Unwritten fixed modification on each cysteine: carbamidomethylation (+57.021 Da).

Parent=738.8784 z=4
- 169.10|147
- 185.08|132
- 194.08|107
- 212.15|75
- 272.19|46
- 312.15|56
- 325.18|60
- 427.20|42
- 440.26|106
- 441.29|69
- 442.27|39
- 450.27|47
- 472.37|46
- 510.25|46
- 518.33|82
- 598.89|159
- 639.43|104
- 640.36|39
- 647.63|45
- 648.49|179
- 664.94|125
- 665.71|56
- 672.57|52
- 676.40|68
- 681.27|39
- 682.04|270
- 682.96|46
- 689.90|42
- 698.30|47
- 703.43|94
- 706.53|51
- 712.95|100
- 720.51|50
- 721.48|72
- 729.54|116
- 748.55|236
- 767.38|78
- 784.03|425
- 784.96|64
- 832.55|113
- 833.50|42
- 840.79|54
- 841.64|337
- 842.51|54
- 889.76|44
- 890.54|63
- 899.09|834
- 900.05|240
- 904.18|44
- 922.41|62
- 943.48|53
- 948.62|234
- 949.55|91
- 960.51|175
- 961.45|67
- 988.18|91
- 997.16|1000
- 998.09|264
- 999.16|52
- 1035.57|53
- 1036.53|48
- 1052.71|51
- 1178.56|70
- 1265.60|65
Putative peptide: GK[Label:13C(6)15N(2)]PNIGQEQPVDDAAEVPQR[Label:13C(6)15N(4)]EPEK[Label:13C(6)15N(2)]ER[Label:13C(6)15N(4)] [99%]
PTMs: a heavy SILAC label on K2, a heavy SILAC label on R20, a heavy SILAC label on K24 and a heavy SILAC label on R26
Formula: C98[13C]24H198N26[15N]12O45
Share of listed intensity explained: 60%
Cleavages seen: 15 of 25
Taxon: Homo sapiens
Precursor neutral mass: 2951.484 Da
Ions assigned:
- 169.10|147 <?>
- 185.08|132 <y(1)>
- 194.08|107 <b(2)>
- 212.15|75 <?>
- 272.19|46 <?>
- 312.15|56 <?>
- 325.18|60 <?>
- 427.20|42 <?>
- 440.26|106 <?>
- 441.29|69 <?>
- 442.27|39 <?>
- 450.27|47 <y(3)>
- 472.37|46 <?>
- 510.25|46 <?>
- 518.33|82 <b(5)>
- 598.89|159 <y(9)²⁺>
- 639.43|104 <?>
- 640.36|39 <?>
- 647.63|45 <?>
- 648.49|179 <y(10)²⁺>
- 664.94|125 <?>
- 665.71|56 <?>
- 672.57|52 <?>
- 676.40|68 <y(5)>
- 681.27|39 <?>
- 682.04|270 <?>
- 682.96|46 <?>
- 689.90|42 <?>
- 698.30|47 <?>
- 703.43|94 <b(7)>
- 706.53|51 <?>
- 712.95|100 <y(11)²⁺>
- 720.51|50 <?>
- 721.48|72 <?>
- 729.54|116 <b(14)²⁺>
- 748.55|236 <y(12)²⁺>
- 767.38|78 <?>
- 784.03|425 <y(13)²⁺>
- 784.96|64 <?>
- 832.55|113 <b(8) or y(14)-H2O²⁺>
- 833.50|42 <?>
- 840.79|54 <?>
- 841.64|337 <y(14)²⁺>
- 842.51|54 <?>
- 889.76|44 <?>
- 890.54|63 <?>
- 899.09|834 <y(15)²⁺>
- 900.05|240 <?>
- 904.18|44 <?>
- 922.41|62 <?>
- 943.48|53 <b(9)-NH3>
- 948.62|234 <y(16)²⁺>
- 949.55|91 <?>
- 960.51|175 <b(9)>
- 961.45|67 <b(9)+i>
- 988.18|91 <y(17)-H2O²⁺>
- 997.16|1000 <y(17)²⁺>
- 998.09|264 <?>
- 999.16|52 <?>
- 1035.57|53 <?>
- 1036.53|48 <?>
- 1052.71|51 <?>
- 1178.56|70 <?>
- 1265.60|65 <y(22)-H2O²⁺>

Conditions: This one is from Homo sapiens. Instrument for these spectra: Orbitrap Fusion. The fragment scans are low resolution (about ±0.5 m/z).